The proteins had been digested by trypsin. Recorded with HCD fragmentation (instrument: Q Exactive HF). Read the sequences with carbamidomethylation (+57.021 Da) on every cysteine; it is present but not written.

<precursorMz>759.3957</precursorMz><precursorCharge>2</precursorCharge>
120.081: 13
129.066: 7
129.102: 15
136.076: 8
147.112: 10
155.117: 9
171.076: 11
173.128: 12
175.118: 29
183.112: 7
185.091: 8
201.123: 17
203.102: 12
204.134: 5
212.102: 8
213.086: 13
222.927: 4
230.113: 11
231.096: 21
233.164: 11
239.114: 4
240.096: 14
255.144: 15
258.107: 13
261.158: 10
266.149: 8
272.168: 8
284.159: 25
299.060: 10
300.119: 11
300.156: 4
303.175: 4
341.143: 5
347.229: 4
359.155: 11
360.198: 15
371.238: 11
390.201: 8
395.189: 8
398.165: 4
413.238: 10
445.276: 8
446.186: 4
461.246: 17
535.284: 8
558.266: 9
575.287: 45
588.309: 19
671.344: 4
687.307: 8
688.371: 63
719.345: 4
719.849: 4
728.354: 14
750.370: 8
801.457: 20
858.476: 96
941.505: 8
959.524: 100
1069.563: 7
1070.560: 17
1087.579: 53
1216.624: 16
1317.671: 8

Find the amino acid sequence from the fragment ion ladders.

A precursor at m/z 759.3957 with charge 2+ means a neutral mass of 1516.777 Da.

The y series goes from the C-terminus, and its starting value is water plus a proton (19.018):
y1 175.118: +156.100 = R
y 303.175: +128.057 = possibly Q, or A + G (order not shown)
y 360.198: +57.023 = G
y 461.246: +101.048 = T
y 575.287: +114.041 = N
y 688.371: +113.084 = L/I
y 801.457: +113.086 = L/I
y 858.476: +57.019 = G
y 959.524: +101.048 = T
y 1087.579: +128.055 = Q
y 1216.624: +129.045 = E
y 1317.671: +101.047 = T
From the last y ion up to MH+: 200.11 = possibly L/I + S, or T + V (order not shown)

Reading, N- to C-terminus: (200.11 Da)TEQTGLLNTG(128.057 Da)R (unresolved stretches are given as masses). Mass does not tell L from I, so L stands for either.

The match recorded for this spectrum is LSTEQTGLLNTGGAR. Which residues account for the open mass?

- LS: calculated 200.116, observed 200.11
- GA: calculated 128.059, observed 128.057
Calculated mass 1516.785 Da; observed 1516.777 Da.

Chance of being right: 0.99
Marked peaks: 175.118 (y1); 303.175 (y3); 360.198 (y4); 461.246 (y5); 575.287 (y6); 688.371 (y7); 801.457 (y8); 858.476 (y9); 959.524 (y10); 1087.579 (y11); 1216.624 (y12); 1317.671 (y13); 201.123 (b2); 558.266 (y6-NH3); 671.344 (y7-NH3); 941.505 (y10-H2O); 1069.563 (y11-H2O); 1070.560 (y11-NH3); 535.284 (y11-H2O(2+)); 183.112 (b2-H2O); 284.159 (b3-H2O); 173.128 (a2); 129.066 (int(GA)); 203.102 (int(TE-CO)); 212.102 (int(QT-H2O)); 213.086 (int(TE-H2O)); 230.113 (int(QT)); 231.096 (int(TE)); 240.096 (int(EQ-H2O)); 258.107 (int(EQ)); 341.143 (int(TEQ-H2O)); 359.155 (int(TEQ)); 446.186 (int(STEQ))